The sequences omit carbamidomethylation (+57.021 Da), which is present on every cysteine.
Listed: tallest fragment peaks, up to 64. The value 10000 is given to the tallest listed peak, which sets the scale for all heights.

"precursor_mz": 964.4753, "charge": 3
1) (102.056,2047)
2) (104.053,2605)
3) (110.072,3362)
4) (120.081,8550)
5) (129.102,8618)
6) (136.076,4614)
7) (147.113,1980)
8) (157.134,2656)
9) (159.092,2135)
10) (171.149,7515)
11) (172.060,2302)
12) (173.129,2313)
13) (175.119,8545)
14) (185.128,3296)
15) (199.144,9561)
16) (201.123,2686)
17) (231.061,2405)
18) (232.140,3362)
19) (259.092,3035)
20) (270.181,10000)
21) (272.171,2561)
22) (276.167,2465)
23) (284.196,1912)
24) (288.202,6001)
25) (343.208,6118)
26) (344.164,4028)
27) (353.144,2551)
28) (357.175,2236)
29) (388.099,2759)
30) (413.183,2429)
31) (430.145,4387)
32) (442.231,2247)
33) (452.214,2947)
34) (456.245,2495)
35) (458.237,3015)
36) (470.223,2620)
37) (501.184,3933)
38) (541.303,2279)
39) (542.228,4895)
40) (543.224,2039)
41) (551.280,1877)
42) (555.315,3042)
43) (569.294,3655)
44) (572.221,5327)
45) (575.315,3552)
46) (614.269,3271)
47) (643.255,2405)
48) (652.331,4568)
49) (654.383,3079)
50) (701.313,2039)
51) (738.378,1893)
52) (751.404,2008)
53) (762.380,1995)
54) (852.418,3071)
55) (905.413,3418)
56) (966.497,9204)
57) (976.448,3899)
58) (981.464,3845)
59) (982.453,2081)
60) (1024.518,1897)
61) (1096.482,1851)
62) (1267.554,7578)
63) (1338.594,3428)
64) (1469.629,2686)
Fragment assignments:
102.056	imm E
104.053	imm M
136.076	imm Y
171.149	a2
175.119	y1
199.144	b2
270.181	b3
284.196	int. VAL
288.202	y2
357.175	int. ALGD
470.223	int. PDGTV
555.315	b6
569.294	int. PDGTVV
575.315	y5
654.383	b7
738.378	y6
852.418	y7
976.448	y18-NH3++
981.464	y8
1096.482	y9
1267.554	y11
1338.594	y12
1469.629	y13
Suggested sequence: VVALGDVPDGTVVTVMAGNDENYSAELR [99%]
Modifications: none
Elemental formula: C123H199N33O45S
Mass error: +0.8 ppm
Cleavages seen: 14 of 27
Protein: Runt-related transcription factor 3 (RUNX3, Q13761)
Location: 95-122
Stretches of unproven order: L4-D6, P8-V15, G18-N19, S24-E26

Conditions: Source organism: Homo sapiens. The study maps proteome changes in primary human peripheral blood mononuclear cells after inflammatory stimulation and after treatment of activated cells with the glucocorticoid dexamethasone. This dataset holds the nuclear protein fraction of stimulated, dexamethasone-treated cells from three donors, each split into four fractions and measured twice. Recorded for this sample: material: peripheral blood mononuclear cells; treatment: inflammatory stimulation plus dexamethasone; extract: nuclear proteins; method: Q Exactive LC-MS/MS. Enzymatic digestion was performed using trypsin. Fragment ions were generated by HCD.